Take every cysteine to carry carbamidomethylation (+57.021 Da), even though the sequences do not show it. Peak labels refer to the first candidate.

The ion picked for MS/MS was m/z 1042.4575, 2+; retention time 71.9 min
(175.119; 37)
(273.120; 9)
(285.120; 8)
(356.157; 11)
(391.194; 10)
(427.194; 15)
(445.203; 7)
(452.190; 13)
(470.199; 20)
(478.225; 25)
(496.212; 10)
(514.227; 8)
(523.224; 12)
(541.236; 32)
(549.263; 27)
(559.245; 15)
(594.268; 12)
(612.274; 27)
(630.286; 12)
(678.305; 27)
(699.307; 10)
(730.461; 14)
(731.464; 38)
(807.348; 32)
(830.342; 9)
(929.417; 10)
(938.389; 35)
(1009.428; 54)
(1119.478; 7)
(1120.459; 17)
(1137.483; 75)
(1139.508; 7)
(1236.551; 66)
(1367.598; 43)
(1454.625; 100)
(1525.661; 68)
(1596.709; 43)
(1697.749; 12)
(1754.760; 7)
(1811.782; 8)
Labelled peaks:
175.119 y1
391.194 y3
478.225 y4
549.263 y5
678.305 y6
807.348 y7
938.389 y8
1009.428 y9
1137.483 y10
1236.551 y11
1367.598 y12
1454.625 y13
1525.661 y14
1596.709 y15
1697.749 y16
1754.760 y17
1811.782 y18
273.120 b4
559.245 b8
630.286 b9
1119.478 y10-18
1120.459 y10-17
470.199 b7-18
541.236 b8-18
612.274 b9-18
699.307 b10-18
830.342 b11-18
929.417 b12-18
Leading candidate: GGASGGTAASMVQAMEEASTDR (confidence 99%)
Modified residues: none
Chemical formula: C80H134N26O35S2
Calculated mass: 2082.8946 Da
Precursor mass error: +2.8 ppm
Share of listed intensity explained: 84%
Cleavages seen: 17 of 21
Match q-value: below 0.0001
Protein's organism: Myxococcus xanthus
Measured neutral mass: 2082.900 Da
Order not fixed by the main ion series: G1-S4, T20-D21

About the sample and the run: The sample comes from Myxococcus xanthus DK 1622. Sample details: strain: DK1622 derivative. The peptides result from digestion with trypsin. Recorded on Q Exactive.